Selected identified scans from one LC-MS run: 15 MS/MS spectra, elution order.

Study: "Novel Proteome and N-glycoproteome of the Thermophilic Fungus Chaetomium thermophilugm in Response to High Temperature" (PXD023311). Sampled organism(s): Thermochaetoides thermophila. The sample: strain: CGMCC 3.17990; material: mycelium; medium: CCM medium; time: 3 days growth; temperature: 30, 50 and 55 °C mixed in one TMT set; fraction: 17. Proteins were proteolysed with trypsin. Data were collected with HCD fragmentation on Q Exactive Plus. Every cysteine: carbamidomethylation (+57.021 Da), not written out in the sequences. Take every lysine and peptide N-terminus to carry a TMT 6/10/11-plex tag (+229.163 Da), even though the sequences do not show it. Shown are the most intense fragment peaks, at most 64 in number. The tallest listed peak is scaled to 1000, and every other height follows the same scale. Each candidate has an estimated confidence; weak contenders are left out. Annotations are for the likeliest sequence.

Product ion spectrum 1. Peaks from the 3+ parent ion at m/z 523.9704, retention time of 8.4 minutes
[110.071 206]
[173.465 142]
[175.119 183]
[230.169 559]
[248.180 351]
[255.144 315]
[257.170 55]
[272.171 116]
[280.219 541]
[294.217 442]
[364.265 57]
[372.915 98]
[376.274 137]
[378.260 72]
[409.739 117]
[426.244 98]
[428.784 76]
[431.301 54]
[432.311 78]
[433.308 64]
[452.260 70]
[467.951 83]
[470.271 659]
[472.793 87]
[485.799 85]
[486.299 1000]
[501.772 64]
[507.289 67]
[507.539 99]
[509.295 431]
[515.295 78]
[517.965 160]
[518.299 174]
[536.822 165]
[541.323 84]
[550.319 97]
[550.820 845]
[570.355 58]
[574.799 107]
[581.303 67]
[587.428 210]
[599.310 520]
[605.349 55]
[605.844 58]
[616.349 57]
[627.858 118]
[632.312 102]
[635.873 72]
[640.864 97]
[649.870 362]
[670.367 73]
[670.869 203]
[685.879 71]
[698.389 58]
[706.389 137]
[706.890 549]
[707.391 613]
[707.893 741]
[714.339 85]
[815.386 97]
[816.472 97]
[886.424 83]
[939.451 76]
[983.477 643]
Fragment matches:
* 175.12 = y1
* 272.17 = y2
* 470.27 = y4
* 599.31 = y5
* 714.34 = y6
* 815.39 = y7
* 886.42 = y8
* 983.48 = y9
* 587.43 = b1
* 294.22 = b1²⁺
* 378.26 = b3²⁺
* 428.78 = b4²⁺
* 486.30 = b5²⁺
* 550.82 = b6²⁺
* 649.87 = b8²⁺
* 698.39 = b9²⁺
* 255.14 = y2-NH3
* 452.26 = y4-H2O
* 581.30 = y5-H2O
* 640.86 = b8-H2O²⁺
* 517.97 = p-H2O³⁺
* 518.30 = p-NH3³⁺
* 230.17 = intact tag
Best candidate: KPATDEPTPR
Confidence: 99%
Alternative assignments: n/a

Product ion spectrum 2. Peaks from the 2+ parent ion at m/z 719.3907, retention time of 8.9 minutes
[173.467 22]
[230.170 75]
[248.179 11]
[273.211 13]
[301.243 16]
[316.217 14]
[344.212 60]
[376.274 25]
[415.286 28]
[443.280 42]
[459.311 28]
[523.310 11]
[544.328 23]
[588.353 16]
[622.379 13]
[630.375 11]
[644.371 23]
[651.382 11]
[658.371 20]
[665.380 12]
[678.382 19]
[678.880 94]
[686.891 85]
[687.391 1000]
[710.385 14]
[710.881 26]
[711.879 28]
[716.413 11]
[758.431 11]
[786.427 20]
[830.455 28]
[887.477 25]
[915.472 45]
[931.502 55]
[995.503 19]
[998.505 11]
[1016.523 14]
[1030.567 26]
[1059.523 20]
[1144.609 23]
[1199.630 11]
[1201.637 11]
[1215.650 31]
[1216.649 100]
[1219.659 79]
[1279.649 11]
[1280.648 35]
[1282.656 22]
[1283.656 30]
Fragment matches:
* 376.27 = y1
* 523.31 = y2
* 995.50 = y6
* 344.21 = b1
* 443.28 = b2
* 544.33 = b3
* 658.37 = b4
* 786.43 = b5
* 915.47 = b6
* 459.31 = y2-CH4SO
* 588.35 = y3-CH4SO
* 716.41 = y4-CH4SO
* 830.46 = y5-CH4SO
* 931.50 = y6-CH4SO
* 1030.57 = y7-CH4SO
* 998.51 = b7-CH4SO
* 316.22 = a1
* 415.29 = a2
* 630.38 = a4
* 758.43 = a5
* 887.48 = a6
* 687.39 = p-CH4SO²⁺
* 710.39 = p-H2O²⁺
* 710.88 = p-NH3²⁺
* 230.17 = intact tag
Best candidate: NVTNQEM(+15.99)K
Confidence: 90%
Alternative assignments: n/a

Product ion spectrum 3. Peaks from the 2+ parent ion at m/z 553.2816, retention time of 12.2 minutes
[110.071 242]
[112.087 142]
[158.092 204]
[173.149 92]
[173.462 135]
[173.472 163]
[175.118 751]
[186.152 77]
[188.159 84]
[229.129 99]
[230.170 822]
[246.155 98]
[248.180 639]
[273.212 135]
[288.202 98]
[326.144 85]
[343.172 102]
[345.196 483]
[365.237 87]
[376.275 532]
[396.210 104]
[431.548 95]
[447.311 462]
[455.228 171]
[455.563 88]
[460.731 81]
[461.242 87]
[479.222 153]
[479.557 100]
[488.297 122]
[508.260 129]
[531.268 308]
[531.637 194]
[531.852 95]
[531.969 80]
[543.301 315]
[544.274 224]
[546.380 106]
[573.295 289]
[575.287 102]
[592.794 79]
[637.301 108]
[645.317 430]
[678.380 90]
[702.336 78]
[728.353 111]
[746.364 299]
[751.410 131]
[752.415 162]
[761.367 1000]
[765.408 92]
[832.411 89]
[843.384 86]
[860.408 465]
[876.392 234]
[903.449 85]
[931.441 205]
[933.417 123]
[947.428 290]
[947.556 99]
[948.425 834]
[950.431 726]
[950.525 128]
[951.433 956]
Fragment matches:
* 175.12 = y1
* 246.16 = y2
* 461.24 = y4
* 575.29 = y5
* 761.37 = y6
* 345.20 = b1
* 645.32 = b3
* 746.36 = b4
* 860.41 = b5
* 931.44 = b6
* 158.09 = y1-NH3
* 229.13 = y2-NH3
* 343.17 = y3-NH3
* 728.35 = b4-H2O
* 843.38 = b5-NH3
* 832.41 = a5
* 903.45 = a6
* 544.27 = p-H2O²⁺
* 112.09 = imm R-NH3
* 230.17 = intact tag
Best candidate: DWNTNAR
Confidence: 99%
Alternative assignments: n/a

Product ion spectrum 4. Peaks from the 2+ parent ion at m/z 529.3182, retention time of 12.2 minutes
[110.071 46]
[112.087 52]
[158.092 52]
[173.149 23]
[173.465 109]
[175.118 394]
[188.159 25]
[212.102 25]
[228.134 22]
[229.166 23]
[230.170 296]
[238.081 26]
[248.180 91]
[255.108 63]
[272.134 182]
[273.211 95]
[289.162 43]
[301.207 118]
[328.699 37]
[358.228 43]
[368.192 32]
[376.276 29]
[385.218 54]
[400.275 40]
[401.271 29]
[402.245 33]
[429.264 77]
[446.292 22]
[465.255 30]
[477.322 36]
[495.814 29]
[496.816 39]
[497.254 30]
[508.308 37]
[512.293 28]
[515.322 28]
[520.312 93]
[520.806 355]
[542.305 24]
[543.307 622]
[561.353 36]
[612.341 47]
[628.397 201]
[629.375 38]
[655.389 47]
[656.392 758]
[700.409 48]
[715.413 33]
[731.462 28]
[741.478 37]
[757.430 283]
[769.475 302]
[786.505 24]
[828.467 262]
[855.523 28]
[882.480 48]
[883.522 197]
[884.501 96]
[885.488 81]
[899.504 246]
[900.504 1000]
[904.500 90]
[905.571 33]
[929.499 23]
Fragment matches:
* 175.12 = y1
* 289.16 = y2
* 402.25 = y3
* 629.38 = y5
* 700.41 = y6
* 757.43 = y7
* 301.21 = b1
* 358.23 = b2
* 429.26 = b3
* 543.31 = b4
* 656.39 = b5
* 769.48 = b6
* 883.52 = b7
* 158.09 = y1-NH3
* 272.13 = y2-NH3
* 385.22 = y3-NH3
* 612.34 = y5-NH3
* 273.21 = a1
* 401.27 = a3
* 628.40 = a5
* 741.48 = a6
* 855.52 = a7
* 520.31 = p-H2O²⁺
* 520.81 = p-NH3²⁺
* 228.13 = int. NI
* 112.09 = imm R-NH3
* 230.17 = intact tag
Best candidate: AGANIINR
Confidence: 99%
Alternative assignments: n/a

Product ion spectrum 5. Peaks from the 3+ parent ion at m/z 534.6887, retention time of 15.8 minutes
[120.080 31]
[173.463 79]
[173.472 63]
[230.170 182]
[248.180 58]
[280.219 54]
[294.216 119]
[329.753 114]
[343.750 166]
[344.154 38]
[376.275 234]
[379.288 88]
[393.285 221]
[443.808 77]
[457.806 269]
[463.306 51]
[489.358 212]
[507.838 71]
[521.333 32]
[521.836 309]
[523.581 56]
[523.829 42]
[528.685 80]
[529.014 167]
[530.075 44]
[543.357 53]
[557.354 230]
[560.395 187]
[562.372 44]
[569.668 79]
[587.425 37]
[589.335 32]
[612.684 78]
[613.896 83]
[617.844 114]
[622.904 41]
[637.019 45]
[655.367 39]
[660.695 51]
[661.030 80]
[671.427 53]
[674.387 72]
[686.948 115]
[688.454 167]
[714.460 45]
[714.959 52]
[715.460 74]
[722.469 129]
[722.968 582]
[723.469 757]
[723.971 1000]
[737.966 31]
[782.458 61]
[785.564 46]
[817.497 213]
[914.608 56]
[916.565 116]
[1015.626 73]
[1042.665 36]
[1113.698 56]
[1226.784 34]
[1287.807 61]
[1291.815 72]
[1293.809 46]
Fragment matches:
* 376.28 = y1
* 489.36 = y2
* 560.40 = y3
* 688.45 = y4
* 817.50 = y5
* 916.57 = y6
* 1015.63 = y7
* 587.43 = b1
* 294.22 = b1²⁺
* 343.75 = b2²⁺
* 785.56 = b3
* 393.29 = b3²⁺
* 914.61 = b4
* 457.81 = b4²⁺
* 1042.67 = b5
* 521.84 = b5²⁺
* 1113.70 = b6
* 557.35 = b6²⁺
* 1226.78 = b7
* 613.90 = b7²⁺
* 671.43 = y4-NH3
* 528.69 = p-H2O³⁺
* 529.01 = p-NH3³⁺
* 230.17 = intact tag
Best candidate: KVVEQALK
Confidence: 99%
Alternative assignments: n/a

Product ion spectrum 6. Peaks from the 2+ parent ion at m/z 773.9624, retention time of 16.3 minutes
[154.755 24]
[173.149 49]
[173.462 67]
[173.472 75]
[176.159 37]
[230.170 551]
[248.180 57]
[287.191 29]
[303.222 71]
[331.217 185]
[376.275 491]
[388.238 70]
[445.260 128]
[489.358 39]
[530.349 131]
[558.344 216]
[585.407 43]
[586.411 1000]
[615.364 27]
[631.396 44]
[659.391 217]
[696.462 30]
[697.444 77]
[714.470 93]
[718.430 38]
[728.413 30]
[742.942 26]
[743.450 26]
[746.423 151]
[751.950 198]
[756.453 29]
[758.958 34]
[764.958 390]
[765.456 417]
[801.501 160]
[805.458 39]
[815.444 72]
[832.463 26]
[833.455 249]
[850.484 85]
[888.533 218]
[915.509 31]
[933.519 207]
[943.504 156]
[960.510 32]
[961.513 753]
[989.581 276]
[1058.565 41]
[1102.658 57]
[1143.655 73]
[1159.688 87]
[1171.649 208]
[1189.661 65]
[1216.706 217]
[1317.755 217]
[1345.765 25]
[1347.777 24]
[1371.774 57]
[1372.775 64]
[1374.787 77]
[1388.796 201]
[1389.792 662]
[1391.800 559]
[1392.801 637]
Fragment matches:
* 376.28 = y1
* 489.36 = y2
* 586.41 = y3
* 714.47 = y4
* 801.50 = y5
* 888.53 = y6
* 989.58 = y7
* 1102.66 = y8
* 1159.69 = y9
* 1216.71 = y10
* 331.22 = b1
* 388.24 = b2
* 445.26 = b3
* 558.34 = b4
* 659.39 = b5
* 746.42 = b6
* 833.46 = b7
* 961.51 = b8
* 1058.57 = b9
* 1171.65 = b10
* 696.46 = y4-H2O
* 697.44 = y4-NH3
* 728.41 = b6-H2O
* 815.44 = b7-H2O
* 943.50 = b8-H2O
* 303.22 = a1
* 530.35 = a4
* 631.40 = a5
* 718.43 = a6
* 805.46 = a7
* 933.52 = a8
* 1143.66 = a10
* 764.96 = p-H2O²⁺
* 765.46 = p-NH3²⁺
* 230.17 = intact tag
Best candidate: TGGLTSSQPLK
Confidence: 99%
Alternative assignments: n/a

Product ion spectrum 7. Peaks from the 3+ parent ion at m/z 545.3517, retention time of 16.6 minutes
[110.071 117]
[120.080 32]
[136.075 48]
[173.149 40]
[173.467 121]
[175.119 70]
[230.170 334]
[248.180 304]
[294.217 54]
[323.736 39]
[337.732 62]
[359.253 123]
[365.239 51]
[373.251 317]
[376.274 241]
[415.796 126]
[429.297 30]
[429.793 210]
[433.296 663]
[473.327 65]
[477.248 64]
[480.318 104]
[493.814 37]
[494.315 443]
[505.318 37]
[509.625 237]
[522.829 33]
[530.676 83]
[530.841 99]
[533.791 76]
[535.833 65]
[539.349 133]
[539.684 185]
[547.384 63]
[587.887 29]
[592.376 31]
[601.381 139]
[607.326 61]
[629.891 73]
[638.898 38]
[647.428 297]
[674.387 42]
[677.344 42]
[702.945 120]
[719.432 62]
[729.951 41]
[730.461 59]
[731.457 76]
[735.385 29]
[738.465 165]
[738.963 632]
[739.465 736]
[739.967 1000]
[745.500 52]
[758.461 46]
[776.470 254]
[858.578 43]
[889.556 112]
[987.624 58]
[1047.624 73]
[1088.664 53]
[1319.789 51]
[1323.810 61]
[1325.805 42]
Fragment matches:
* 376.27 = y1
* 433.30 = y2
* 647.43 = y4
* 776.47 = y5
* 889.56 = y6
* 1047.62 = y8
* 294.22 = b1²⁺
* 337.73 = b2²⁺
* 745.50 = b3
* 373.25 = b3²⁺
* 858.58 = b4
* 429.79 = b4²⁺
* 987.62 = b5
* 494.32 = b5²⁺
* 1088.66 = b6
* 601.38 = b7²⁺
* 629.89 = b8²⁺
* 758.46 = y5-H2O
* 535.83 = b6-H2O²⁺
* 592.38 = b7-H2O²⁺
* 539.35 = p-H2O³⁺
* 230.17 = intact tag
* 539.68 = p-H2O³⁺+i
Best candidate: KSAIETIGK
Confidence: 99%
Alternative assignments: n/a

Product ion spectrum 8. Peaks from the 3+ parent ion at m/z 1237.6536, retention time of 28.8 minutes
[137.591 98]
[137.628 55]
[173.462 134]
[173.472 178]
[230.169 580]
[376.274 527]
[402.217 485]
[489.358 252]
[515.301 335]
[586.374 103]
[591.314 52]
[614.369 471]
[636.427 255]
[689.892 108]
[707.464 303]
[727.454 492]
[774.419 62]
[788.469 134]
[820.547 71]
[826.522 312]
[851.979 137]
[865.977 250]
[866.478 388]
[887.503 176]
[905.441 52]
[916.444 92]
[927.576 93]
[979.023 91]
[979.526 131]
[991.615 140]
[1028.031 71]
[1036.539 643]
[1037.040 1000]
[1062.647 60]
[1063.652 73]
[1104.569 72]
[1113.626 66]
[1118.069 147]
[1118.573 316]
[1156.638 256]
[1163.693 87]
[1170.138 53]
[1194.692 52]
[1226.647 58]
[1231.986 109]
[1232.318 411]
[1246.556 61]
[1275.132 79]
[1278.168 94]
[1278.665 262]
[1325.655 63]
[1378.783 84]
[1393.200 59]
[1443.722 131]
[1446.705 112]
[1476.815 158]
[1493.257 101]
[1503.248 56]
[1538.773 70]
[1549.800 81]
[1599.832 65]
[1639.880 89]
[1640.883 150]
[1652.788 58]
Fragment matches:
* 376.27 = y1
* 489.36 = y2
* 636.43 = y3
* 707.46 = y4
* 820.55 = y5
* 991.62 = y7
* 1062.65 = y8
* 1163.69 = y9
* 1476.82 = y12
* 1639.88 = y13
* 1278.17 = y19²⁺
* 402.22 = b2
* 515.30 = b3
* 614.37 = b4
* 727.45 = b5
* 826.52 = b6
* 927.58 = b7
* 1156.64 = b9
* 865.98 = b12²⁺
* 979.02 = b14²⁺
* 1036.54 = b15²⁺
* 1118.07 = b16²⁺
* 1028.03 = b15-NH3²⁺
* 586.37 = a4
* 1231.99 = p-NH3³⁺
* 230.17 = intact tag
* 866.48 = b12²⁺+i
* 979.53 = b14²⁺+i
* 1037.04 = b15²⁺+i
* 1063.65 = y8+i
* 1118.57 = b16²⁺+i
* 1232.32 = p-NH3³⁺+i
* 1278.67 = y19²⁺+i
* 1640.88 = y13+i
Best candidate: GDLVLVTNDGCKPEDYPSETAGNIAFIK
Confidence: 99%
Alternative assignments: n/a

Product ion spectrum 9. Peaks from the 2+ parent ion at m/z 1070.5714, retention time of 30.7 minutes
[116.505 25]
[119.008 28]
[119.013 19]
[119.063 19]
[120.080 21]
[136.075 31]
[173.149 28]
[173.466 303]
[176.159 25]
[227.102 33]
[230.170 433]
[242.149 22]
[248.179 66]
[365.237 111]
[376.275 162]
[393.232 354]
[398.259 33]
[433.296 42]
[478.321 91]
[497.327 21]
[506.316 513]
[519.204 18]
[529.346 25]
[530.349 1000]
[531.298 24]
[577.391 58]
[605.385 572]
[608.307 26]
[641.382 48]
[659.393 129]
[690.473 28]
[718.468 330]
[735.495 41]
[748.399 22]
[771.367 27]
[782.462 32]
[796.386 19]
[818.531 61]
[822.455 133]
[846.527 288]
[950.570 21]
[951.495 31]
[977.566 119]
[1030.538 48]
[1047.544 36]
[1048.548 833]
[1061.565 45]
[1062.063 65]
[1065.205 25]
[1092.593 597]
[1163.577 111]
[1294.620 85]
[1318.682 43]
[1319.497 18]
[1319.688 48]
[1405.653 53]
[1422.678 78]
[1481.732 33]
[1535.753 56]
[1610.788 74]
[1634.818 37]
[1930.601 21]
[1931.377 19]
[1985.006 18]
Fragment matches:
* 376.28 = y1
* 433.30 = y2
* 530.35 = y3
* 659.39 = y4
* 822.46 = y5
* 951.50 = y6
* 1048.55 = y7
* 1163.58 = y8
* 1294.62 = y9
* 1422.68 = y10
* 1535.75 = y11
* 1634.82 = y12
* 393.23 = b1
* 506.32 = b2
* 605.39 = b3
* 718.47 = b4
* 846.53 = b5
* 977.57 = b6
* 1092.59 = b7
* 1318.68 = b9
* 1610.79 = b11
* 641.38 = y4-H2O
* 1030.54 = y7-H2O
* 1405.65 = y10-NH3
* 365.24 = a1
* 478.32 = a2
* 577.39 = a3
* 690.47 = a4
* 818.53 = a5
* 1061.57 = p-H2O²⁺
* 1062.06 = p-NH3²⁺
* 227.10 = int. PE
* 242.15 = int. LQ
* 519.20 = int. PEYE
* 136.08 = imm Y
* 230.17 = intact tag
* 1319.69 = b9+i
Best candidate: YLVLQMDPEYEPGK
Confidence: 99%
Alternative assignments: n/a

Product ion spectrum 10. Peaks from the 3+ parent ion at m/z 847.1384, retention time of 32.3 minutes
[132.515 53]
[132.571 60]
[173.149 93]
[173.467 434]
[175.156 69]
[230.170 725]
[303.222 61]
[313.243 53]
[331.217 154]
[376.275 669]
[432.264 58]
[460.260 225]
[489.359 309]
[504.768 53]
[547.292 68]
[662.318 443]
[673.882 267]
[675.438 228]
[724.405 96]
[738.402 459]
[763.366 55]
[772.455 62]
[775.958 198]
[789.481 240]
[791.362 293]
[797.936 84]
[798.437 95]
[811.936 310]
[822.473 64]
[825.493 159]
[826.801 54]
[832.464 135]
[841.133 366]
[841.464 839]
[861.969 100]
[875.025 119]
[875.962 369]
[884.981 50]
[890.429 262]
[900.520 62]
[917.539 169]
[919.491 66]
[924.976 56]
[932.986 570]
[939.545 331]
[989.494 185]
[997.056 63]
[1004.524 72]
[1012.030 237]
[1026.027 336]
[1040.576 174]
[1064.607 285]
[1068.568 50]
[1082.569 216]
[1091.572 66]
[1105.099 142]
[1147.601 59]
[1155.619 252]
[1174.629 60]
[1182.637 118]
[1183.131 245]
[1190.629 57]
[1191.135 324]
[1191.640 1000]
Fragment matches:
* 376.28 = y1
* 489.36 = y2
* 675.44 = y3
* 789.48 = y4
* 917.54 = y5
* 1064.61 = y6
* 775.96 = y8²⁺
* 825.49 = y9²⁺
* 875.03 = y10²⁺
* 939.55 = y11²⁺
* 997.06 = y12²⁺
* 1040.58 = y13²⁺
* 1105.10 = y14²⁺
* 331.22 = b1
* 460.26 = b2
* 547.29 = b3
* 662.32 = b4
* 791.36 = b5
* 890.43 = b6
* 989.49 = b7
* 673.88 = b8²⁺
* 738.40 = b9²⁺
* 811.94 = b10²⁺
* 875.96 = b11²⁺
* 932.99 = b12²⁺
* 1026.03 = b13²⁺
* 1082.57 = b14²⁺
* 772.46 = y4-NH3
* 900.52 = y5-NH3
* 303.22 = a1
* 432.26 = a2
* 763.37 = a5
* 841.13 = p-H2O³⁺
* 841.46 = p-NH3³⁺
* 230.17 = intact tag
Best candidate: TESDEVVKEFQNWIK
Confidence: 99%
Alternative assignments: n/a

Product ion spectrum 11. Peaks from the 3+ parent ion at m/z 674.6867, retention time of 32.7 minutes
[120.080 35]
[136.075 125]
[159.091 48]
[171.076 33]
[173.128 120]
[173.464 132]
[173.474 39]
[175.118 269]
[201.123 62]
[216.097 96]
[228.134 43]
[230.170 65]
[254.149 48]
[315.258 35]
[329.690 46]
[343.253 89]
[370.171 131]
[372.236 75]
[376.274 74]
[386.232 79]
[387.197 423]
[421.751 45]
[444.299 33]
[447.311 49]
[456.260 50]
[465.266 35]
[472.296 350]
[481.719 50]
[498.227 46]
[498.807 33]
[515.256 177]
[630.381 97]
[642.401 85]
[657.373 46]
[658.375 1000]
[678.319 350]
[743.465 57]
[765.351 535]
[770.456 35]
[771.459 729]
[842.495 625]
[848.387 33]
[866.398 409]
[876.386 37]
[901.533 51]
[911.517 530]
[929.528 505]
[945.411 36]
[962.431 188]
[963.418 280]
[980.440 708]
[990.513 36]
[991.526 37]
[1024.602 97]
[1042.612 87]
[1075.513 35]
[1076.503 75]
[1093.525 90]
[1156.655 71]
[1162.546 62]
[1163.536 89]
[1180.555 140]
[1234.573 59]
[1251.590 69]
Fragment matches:
* 175.12 = y1
* 387.20 = y3
* 515.26 = y4
* 678.32 = y5
* 765.35 = y6
* 866.40 = y7
* 980.44 = y8
* 1093.53 = y9
* 1180.56 = y10
* 1251.59 = y11
* 343.25 = b1
* 472.30 = b2
* 658.38 = b3
* 771.46 = b4
* 842.50 = b5
* 929.53 = b6
* 1042.61 = b7
* 1156.66 = b8
* 370.17 = y3-NH3
* 498.23 = y4-NH3
* 848.39 = y7-H2O
* 962.43 = y8-H2O
* 963.42 = y8-NH3
* 481.72 = y8-H2O²⁺
* 1075.51 = y9-H2O
* 1076.50 = y9-NH3
* 1162.55 = y10-H2O
* 1163.54 = y10-NH3
* 1234.57 = y11-NH3
* 911.52 = b6-H2O
* 1024.60 = b7-H2O
* 315.26 = a1
* 444.30 = a2
* 630.38 = a3
* 743.47 = a4
* 901.53 = a6
* 173.13 = int. SL-CO
* 201.12 = int. SL
* 216.10 = int. NT
* 228.13 = int. LN
* 136.08 = imm Y
* 159.09 = imm W
* 230.17 = intact tag
Best candidate: IEWLASLNTSYQPDR
Confidence: 99%
Alternative assignments: n/a

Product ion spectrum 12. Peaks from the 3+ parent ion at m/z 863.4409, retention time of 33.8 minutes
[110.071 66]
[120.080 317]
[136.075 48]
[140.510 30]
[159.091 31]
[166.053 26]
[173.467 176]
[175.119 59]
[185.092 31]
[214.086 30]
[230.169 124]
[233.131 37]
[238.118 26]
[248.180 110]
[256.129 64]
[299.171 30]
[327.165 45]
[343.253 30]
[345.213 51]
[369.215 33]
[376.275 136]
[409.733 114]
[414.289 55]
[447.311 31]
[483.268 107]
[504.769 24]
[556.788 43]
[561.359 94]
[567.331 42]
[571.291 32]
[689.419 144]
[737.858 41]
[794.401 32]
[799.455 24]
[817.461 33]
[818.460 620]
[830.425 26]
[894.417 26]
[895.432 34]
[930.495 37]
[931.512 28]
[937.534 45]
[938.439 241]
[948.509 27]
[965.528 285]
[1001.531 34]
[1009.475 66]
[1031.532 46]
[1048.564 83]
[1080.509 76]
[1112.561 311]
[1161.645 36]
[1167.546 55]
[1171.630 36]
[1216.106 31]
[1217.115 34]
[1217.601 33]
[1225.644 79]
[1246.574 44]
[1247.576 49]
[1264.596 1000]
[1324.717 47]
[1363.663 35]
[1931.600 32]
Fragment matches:
* 175.12 = y1
* 938.44 = y8
* 1009.48 = y9
* 1080.51 = y10
* 1167.55 = y11
* 1264.60 = y12
* 1363.66 = y13
* 343.25 = b1
* 414.29 = b2
* 561.36 = b3
* 689.42 = b4
* 818.46 = b5
* 965.53 = b6
* 1112.56 = b7
* 1225.64 = b8
* 1324.72 = b9
* 1247.58 = y12-NH3
* 948.51 = b6-NH3
* 1048.56 = b7-CH4SO
* 1161.65 = b8-CH4SO
* 937.53 = a6
* 185.09 = int. PS
* 238.12 = int. PSA-H2O
* 256.13 = int. PSA
* 327.17 = int. PSAA
* 120.08 = imm F
* 230.17 = intact tag
Best candidate: LAFQEFM(+15.99)IVPSAAPTFSEAMR
Confidence: 99%
Alternative assignments: n/a

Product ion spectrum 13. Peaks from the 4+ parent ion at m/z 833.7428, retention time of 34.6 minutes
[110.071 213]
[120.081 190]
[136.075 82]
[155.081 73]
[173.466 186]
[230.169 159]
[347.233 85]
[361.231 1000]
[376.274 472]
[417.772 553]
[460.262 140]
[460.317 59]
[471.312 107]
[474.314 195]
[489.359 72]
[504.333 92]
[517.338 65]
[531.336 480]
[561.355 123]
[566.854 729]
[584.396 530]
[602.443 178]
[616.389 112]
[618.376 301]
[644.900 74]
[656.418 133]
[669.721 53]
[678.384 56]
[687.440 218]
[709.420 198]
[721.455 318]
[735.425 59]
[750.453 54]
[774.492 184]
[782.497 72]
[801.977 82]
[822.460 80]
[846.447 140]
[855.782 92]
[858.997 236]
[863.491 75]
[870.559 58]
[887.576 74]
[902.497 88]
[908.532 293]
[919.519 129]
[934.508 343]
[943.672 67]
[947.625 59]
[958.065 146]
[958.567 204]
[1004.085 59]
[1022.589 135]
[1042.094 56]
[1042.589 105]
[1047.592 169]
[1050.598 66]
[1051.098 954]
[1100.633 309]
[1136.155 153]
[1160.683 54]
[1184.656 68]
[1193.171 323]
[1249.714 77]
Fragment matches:
* 376.27 = y1
* 489.36 = y2
* 602.44 = y3
* 774.49 = y5
* 887.58 = y6
* 687.44 = y8²⁺
* 801.98 = y10²⁺
* 859.00 = y11²⁺
* 908.53 = y12²⁺
* 958.07 = y13²⁺
* 1022.59 = y14²⁺
* 1051.10 = y15²⁺
* 1100.63 = y16²⁺
* 1136.16 = y17²⁺
* 1193.17 = y18²⁺
* 1249.71 = y19²⁺
* 471.31 = b2
* 584.40 = b3
* 721.46 = b4
* 361.23 = b4²⁺
* 417.77 = b5²⁺
* 947.63 = b6
* 474.31 = b6²⁺
* 531.34 = b7²⁺
* 566.85 = b8²⁺
* 616.39 = b9²⁺
* 644.90 = b10²⁺
* 709.42 = b11²⁺
* 1042.09 = y15-H2O²⁺
* 1042.59 = y15-NH3²⁺
* 1184.66 = y18-NH3²⁺
* 110.07 = imm H
* 230.17 = intact tag
* 958.57 = y13²⁺+i
Best candidate: QIIHLINAVGEVVNNDKEIGDLLK
Confidence: 98%
Alternative assignments: n/a

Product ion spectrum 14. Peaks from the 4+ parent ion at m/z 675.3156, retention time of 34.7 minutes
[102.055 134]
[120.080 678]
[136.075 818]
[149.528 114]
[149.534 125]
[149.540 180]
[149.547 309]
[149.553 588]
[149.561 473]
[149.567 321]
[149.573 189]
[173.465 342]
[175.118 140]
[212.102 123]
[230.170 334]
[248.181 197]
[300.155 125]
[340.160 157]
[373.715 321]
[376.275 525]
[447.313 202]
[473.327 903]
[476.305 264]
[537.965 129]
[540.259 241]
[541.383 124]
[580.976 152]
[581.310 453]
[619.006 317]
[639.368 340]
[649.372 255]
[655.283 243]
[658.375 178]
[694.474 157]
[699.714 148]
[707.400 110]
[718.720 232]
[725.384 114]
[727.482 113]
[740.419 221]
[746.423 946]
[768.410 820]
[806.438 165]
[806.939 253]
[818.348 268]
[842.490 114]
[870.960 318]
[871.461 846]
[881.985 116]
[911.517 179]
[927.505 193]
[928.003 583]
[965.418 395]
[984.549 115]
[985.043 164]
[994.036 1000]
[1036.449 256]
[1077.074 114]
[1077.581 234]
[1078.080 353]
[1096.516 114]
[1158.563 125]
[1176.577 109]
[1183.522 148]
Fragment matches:
* 175.12 = y1
* 540.26 = y4
* 655.28 = y5
* 818.35 = y6
* 965.42 = y7
* 1036.45 = y8
* 1183.52 = y9
* 476.31 = b2
* 639.37 = b3
* 768.41 = b4
* 1176.58 = b8
* 1158.56 = b8-H2O
* 740.42 = a4
* 340.16 = int. PNQ
* 102.06 = imm E
* 120.08 = imm F
* 136.08 = imm Y
* 230.17 = intact tag
Best candidate: FVYEYGSTPNQFAFYDFMSR
Confidence: 99%
Alternative assignments: n/a

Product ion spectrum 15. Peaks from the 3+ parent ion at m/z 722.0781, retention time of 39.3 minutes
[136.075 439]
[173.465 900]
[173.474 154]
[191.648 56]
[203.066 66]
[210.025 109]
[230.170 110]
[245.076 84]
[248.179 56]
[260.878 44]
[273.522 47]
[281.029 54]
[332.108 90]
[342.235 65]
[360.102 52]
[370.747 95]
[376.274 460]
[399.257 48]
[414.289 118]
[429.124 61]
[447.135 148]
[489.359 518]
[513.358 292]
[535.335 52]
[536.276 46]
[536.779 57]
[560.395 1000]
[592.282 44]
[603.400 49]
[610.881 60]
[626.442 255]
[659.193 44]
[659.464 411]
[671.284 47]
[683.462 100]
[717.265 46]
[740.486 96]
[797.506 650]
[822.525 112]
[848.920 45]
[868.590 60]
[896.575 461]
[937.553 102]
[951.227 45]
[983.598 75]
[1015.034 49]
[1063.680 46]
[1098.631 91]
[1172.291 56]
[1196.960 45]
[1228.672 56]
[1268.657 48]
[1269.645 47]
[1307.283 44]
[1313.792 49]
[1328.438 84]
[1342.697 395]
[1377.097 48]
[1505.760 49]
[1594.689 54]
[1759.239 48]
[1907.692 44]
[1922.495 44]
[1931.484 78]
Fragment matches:
* 376.27 = y1
* 489.36 = y2
* 560.40 = y3
* 659.46 = y4
* 822.53 = y5
* 937.55 = y6
* 1268.66 = y9
* 414.29 = b2
* 513.36 = b3
* 626.44 = b4
* 683.46 = b5
* 740.49 = b6
* 797.51 = b7
* 896.58 = b8
* 983.60 = b9
* 1098.63 = b10
* 1342.70 = b12
* 1505.76 = b13
* 203.07 = int. SD
* 245.08 = int. DE
* 332.11 = int. SDE
* 360.10 = int. DED
* 447.14 = int. SDED
* 136.08 = imm Y
* 230.17 = intact tag
Best candidate: AIVLGGGVSDEDYVALK
Confidence: 99%
Alternative assignments: n/a